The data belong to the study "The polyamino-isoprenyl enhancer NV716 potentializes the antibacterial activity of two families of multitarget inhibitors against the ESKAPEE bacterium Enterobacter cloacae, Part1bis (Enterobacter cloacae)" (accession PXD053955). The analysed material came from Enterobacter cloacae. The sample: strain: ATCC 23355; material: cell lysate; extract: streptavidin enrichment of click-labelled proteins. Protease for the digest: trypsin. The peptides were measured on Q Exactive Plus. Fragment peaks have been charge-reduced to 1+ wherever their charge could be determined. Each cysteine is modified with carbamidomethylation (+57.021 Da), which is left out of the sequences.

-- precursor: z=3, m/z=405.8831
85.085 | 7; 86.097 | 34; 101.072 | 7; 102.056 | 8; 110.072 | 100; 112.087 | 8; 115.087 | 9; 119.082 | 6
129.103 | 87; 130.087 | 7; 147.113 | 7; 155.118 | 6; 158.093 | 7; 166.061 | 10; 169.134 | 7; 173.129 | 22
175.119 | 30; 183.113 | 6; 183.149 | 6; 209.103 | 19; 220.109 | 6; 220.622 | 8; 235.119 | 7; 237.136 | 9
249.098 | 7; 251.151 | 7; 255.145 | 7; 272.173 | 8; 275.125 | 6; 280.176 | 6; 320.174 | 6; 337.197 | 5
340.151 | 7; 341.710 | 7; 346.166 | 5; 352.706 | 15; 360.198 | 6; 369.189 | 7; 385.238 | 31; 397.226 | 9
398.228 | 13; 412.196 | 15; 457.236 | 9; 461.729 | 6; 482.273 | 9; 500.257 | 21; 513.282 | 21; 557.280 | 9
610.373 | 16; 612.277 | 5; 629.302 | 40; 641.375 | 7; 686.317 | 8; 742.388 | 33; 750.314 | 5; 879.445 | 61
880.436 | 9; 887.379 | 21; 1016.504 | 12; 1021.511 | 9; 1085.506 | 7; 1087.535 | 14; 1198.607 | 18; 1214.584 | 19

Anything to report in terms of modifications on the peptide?
Modifications to report: none.

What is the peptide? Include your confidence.
1) KAHHLENNPR, confident, 99%

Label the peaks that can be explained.
110.072 imm H; 879.445 y7; 629.302 y5; 86.097 imm L/I; 742.388 y6; 175.119 y1; 500.257 y4; 209.103 AH internal; 1087.535 y9; 1016.504 y8; 457.236 b4-NH3; 272.173 y2; 112.087 imm R-NH3; 102.056 imm E; 251.151 HL internal; 158.093 y1-NH3; 255.145 y2-NH3; 369.189 y3-NH3; 183.113 b2-NH3; 320.174 b3-NH3; 275.125 HH internal; 337.197 b3; 612.277 y5-NH3

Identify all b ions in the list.
b3.

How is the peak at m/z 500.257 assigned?
m/z 500.257 is due to y4, that is, the last 4 residues (NNPR), charge 1+.

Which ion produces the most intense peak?
Ion: imm H. m/z: 110.072. Corresponds to the immonium ion of histidine.

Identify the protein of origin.
Pyridoxine/pyridoxamine 5'-phosphate oxidase (pdxH, A0A156TSK2), residues 94 to 103.